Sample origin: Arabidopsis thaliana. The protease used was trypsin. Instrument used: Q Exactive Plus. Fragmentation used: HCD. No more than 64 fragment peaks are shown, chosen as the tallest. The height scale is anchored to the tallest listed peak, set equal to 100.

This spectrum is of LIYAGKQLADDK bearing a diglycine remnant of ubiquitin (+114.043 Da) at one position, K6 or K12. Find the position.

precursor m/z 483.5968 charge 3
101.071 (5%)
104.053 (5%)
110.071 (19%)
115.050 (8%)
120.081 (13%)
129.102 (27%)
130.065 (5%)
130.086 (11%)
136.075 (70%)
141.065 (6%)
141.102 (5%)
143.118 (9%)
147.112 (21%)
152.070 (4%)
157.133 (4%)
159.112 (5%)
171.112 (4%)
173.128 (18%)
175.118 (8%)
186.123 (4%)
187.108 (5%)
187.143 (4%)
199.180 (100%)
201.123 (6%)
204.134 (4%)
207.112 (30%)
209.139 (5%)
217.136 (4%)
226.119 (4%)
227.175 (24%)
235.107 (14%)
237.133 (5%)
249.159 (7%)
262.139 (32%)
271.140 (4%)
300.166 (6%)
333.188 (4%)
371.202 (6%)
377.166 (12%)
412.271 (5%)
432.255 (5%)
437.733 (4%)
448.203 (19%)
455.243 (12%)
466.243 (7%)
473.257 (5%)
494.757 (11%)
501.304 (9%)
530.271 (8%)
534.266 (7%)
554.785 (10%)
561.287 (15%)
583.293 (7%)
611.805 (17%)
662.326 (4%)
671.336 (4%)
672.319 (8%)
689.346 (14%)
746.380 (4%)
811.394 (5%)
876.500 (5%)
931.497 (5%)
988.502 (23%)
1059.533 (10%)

The assignment to K6 agrees with y1 at 147.112, y2 at 262.139 and y4 at 448.203, while the assignment to K12 does not. The residue carrying it is K6: LIYAGK[+114.0429]QLADDK.

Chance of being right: 99%
Fragment assignments: 101.07 [imm Q], 129.10 [y1-H2O], 130.09 [y1-NH3], 136.08 [imm Y], 147.11 [y1], 199.18 [a2], 207.11 [int. YA-CO], 227.18 [b2], 235.11 [int. YA], 262.14 [y2], 300.17 [int. GK[+114.0429]], 371.20 [int. K[+114.0429]Q], 377.17 [y3], 448.20 [y4], 466.24 [y7++], 494.76 [y8++], 530.27 [y9++], 534.27 [int. YAGK[+114.0429]], 561.29 [y5], 611.81 [y10++], 671.34 [y6-H2O], 672.32 [y6-NH3], 689.35 [y6], 988.50 [y8], 1059.53 [y9]